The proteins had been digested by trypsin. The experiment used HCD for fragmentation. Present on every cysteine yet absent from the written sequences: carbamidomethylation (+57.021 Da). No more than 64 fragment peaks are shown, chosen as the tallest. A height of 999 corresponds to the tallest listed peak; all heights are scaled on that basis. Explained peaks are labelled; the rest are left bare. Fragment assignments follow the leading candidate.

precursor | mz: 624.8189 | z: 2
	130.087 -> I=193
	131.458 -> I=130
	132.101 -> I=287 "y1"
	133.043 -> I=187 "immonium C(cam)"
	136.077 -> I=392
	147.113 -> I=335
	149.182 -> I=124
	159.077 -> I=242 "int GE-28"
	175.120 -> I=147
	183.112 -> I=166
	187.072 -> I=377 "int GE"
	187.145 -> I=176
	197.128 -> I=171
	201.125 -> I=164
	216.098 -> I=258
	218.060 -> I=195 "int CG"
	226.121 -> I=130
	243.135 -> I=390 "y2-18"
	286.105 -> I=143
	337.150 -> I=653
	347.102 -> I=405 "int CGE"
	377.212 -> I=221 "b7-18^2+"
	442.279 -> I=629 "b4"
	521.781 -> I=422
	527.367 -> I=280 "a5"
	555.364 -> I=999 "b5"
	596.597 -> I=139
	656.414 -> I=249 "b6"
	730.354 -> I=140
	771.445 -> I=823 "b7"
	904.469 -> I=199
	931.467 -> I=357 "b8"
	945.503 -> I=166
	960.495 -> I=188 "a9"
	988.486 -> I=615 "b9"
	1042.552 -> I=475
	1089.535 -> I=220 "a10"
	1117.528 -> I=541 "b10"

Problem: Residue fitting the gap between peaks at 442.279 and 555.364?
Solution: The two peaks differ by 113.085; this matches leucine or isoleucine (L/I), residue mass 113.084.

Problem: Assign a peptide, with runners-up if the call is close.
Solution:
#1 RSVVITDCGEL	99%

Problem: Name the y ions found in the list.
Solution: y1.

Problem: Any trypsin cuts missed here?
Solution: The sequence shows 1: after R1.

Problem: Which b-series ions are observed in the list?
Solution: b4, b5, b6, b7, b8, b9 and b10.